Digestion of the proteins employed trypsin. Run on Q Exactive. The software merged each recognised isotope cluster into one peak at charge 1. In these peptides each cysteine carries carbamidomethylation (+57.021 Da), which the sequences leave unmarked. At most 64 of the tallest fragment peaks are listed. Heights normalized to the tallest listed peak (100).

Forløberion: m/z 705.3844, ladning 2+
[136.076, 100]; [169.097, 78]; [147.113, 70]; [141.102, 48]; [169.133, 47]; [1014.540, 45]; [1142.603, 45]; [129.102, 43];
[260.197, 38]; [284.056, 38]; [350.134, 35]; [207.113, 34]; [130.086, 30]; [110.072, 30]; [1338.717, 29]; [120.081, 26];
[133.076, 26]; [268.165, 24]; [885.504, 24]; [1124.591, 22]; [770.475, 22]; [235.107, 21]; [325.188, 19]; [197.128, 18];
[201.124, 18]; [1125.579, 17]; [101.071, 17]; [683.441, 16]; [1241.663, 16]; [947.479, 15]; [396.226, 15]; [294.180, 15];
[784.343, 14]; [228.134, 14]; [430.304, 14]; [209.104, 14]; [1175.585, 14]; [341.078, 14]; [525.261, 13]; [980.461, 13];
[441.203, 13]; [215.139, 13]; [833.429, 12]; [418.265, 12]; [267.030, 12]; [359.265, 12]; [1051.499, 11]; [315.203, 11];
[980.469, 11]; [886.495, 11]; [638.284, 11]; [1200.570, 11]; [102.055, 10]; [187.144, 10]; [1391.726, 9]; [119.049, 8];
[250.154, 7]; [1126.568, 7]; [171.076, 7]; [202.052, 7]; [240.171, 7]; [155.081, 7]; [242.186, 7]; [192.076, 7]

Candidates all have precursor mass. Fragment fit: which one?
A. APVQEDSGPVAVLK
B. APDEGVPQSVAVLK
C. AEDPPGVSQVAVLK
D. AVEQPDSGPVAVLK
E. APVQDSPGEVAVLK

Pick A, APVQEDSGPVAVLK. Series b and y, matched ions: 18 for A, 9 for B, 7 for C, 12 for D and 13 for E.

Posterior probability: 0.99
Fragment matches:
Imm-Q: 101.071
Imm-E: 102.055
y1-H2O: 129.102
y1-NH3: 130.086
a2: 141.102
y1: 147.113
int GP: 155.081
b2: 169.097
int PV-CO: 169.133
int PV: 197.128
int VQ: 228.134
a3: 240.171
y2-H2O: 242.186
b3-H2O: 250.154
y2: 260.197
b3: 268.165
int PVQ: 325.188
y3: 359.265
b4: 396.226
y4: 430.304
b5: 525.261
y7: 683.441
y8: 770.475
b8: 784.343
y9: 885.504
b10: 980.469
y10: 1014.540
b11: 1051.499
y11-H2O: 1124.591
y11-NH3: 1125.579
y11: 1142.603
y12: 1241.663
y13: 1338.717